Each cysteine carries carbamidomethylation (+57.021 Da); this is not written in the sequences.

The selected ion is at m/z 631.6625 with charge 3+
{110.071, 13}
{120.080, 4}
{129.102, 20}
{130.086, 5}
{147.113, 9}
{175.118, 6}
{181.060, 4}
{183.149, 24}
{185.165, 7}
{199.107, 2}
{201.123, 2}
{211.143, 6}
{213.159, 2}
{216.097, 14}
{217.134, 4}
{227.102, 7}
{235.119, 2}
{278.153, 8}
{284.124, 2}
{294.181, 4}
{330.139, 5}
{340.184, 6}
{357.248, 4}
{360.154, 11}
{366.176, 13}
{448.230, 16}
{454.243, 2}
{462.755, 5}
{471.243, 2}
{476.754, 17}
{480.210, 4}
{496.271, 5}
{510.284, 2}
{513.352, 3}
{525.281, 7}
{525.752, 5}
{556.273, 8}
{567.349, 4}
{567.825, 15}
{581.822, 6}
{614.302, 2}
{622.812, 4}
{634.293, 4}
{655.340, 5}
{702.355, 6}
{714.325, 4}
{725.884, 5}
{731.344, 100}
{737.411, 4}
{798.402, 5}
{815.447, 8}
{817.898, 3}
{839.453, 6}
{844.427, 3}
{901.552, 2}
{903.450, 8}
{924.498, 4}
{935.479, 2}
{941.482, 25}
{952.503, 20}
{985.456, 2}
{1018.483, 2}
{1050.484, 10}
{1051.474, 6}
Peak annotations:
| m/z | ion |
|---|---|
| 175.118 | y1 |
| 448.230 | y3 |
| 634.293 | y5 |
| 731.344 | y6 |
| 366.176 | y6(2+) |
| 844.427 | y7 |
| 941.482 | y8 |
| 471.243 | y8(2+) |
| 702.355 | b6 |
| 815.447 | b7 |
| 952.503 | b8 |
| 476.754 | b8(2+) |
| 525.281 | b9(2+) |
| 581.822 | b10(2+) |
| 714.325 | y6-17 |
| 284.124 | b3-18 |
| 935.479 | b8-17 |
| 183.149 | internal-PI-28 |
| 211.143 | internal-PI |
| 235.119 | internal-HP |
| 110.071 | H immonium |
Sequences that fit:
1. TEALRMIHPIPADSWR 0.99
Modified residues: none
Molecular formula: C84H133N25O23S
Monoisotopic mass: 1891.9727 Da
Precursor mass error: -3.7 ppm
Bond coverage: 8 of 15
From protein: Ephexin-1 (NGEF, Q8N5V2)
Residues: 154-169
Species: Homo sapiens
Residues whose order the peaks leave open: T1-M6, A12-D13, S14-W15

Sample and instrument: Source organism: Homo sapiens. Fragment ions were generated by HCD.